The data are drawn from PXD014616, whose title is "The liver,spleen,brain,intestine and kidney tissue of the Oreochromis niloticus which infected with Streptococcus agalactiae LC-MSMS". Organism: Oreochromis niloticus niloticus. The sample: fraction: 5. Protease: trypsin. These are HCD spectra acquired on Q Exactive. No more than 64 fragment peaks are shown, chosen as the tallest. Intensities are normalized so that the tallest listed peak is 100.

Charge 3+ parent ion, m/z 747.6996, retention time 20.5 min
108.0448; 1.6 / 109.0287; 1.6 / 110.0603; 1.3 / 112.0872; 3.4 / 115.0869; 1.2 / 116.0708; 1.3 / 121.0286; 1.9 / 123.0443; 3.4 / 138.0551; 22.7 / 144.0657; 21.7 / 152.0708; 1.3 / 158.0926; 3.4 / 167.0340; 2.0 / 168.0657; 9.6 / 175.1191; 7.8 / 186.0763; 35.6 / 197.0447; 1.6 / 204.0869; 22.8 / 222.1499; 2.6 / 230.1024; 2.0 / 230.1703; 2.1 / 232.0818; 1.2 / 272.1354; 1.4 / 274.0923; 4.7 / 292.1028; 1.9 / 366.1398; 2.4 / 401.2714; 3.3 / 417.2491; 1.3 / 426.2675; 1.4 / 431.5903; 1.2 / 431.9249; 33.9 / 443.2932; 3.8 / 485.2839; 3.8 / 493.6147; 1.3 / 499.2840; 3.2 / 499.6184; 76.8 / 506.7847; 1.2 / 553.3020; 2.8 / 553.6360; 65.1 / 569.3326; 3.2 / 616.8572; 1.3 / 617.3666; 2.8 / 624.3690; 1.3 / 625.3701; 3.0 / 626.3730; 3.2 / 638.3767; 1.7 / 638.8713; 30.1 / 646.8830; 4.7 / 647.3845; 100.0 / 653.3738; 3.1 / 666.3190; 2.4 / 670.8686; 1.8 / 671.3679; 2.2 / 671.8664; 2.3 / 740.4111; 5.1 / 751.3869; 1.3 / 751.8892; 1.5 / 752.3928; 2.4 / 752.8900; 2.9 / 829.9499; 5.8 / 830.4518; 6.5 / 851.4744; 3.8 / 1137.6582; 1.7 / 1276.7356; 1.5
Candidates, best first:
#1 (+229.16)-GRPT(+947.32)PAPVGGR (prob. 90%)
PTMs: a TMT 6/10/11-plex tag on the N-terminus and O-linked sugar of composition HexNAc1Hex1NeuAc2 on T4 | Elemental formula: C89[13C]4H154N21[15N]O41 | Calculated mass: 2240.0746 Da | From protein: Fibrinogen beta chain (fgb, I3K9D6) | Precursor neutral mass: 2240.077 Da | Residues whose order the peaks leave open: G1-R2, P3-T4, P5-A6, P7-G10
Interpreted peaks: 112.0872 is imm R-NH3 | 138.0551 is HexNAc fragment | 144.0657 is HexNAc fragment | 158.0926 is y1-NH3 | 168.0657 is HexNAc-2H2O | 175.1191 is y1 | 186.0763 is HexNAc-H2O | 204.0869 is HexNAc | 222.1499 is b2++ | 230.1703 is whole tag | 272.1354 is y3-NH3 | 274.0923 is NeuAc-H2O | 292.1028 is NeuAc | 366.1398 is HexHexNAc | 426.2675 is b2-NH3 | 431.9249 is Y0+++ | 443.2932 is b2 | 485.2839 is y5 | 499.6184 is Y1+++ | 624.3690 is b4-NH3 | 647.3845 is Y0++ | 653.3738 is y7 | 851.4744 is y9